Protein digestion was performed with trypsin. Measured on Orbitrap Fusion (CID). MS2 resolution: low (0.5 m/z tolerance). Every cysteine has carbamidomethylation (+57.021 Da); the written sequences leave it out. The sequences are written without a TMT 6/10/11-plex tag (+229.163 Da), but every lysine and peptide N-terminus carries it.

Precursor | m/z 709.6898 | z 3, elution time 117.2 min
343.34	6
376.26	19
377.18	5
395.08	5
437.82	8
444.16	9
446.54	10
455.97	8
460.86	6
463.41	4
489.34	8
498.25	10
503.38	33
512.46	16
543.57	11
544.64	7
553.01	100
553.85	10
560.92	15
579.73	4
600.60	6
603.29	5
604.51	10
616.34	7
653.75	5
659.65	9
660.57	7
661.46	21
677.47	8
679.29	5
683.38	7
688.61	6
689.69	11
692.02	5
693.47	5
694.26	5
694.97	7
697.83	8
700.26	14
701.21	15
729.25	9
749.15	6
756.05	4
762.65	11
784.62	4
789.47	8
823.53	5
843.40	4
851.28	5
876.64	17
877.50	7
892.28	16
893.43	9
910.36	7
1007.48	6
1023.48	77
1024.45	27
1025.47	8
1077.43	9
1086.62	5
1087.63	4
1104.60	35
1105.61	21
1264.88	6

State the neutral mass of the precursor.
2126.048 Da, from (m/z − 1.00728) × 3.

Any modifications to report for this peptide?
Yes, oxidation on M1.

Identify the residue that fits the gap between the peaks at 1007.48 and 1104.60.
The gap comes to 97.12. The residue that fits is proline (P), residue mass 97.05.

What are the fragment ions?
m/z 376.26: y1
m/z 460.86: y6++
m/z 489.34: y2
m/z 503.38: b7-H2O++
m/z 512.46: b7++
m/z 553.01: y8++
m/z 560.92: b8++
m/z 604.51: b9++ or y3
m/z 661.46: y4
m/z 762.65: b12++
m/z 789.47: y5
m/z 876.64: b14++
m/z 910.36: b6
m/z 1007.48: y7
m/z 1023.48: b7
m/z 1024.45: b7 iso1
m/z 1086.62: y8-H2O
m/z 1104.60: y8
m/z 1105.61: y8 iso1

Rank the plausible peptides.
  M[Oxidation]EADMSIPSMQGDLK: strong, 95%

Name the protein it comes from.
Protein AHNAK2 (AHNAK2, Q8IVF2), residues 4493 to 4507.

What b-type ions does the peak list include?
b6, b7, b8, b12 and b14.

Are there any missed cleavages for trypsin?
No site was missed.

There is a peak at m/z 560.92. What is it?
The annotation at m/z 560.92 is b8++, which stands for the first 8 residues (MEADMSIP), charge 2+.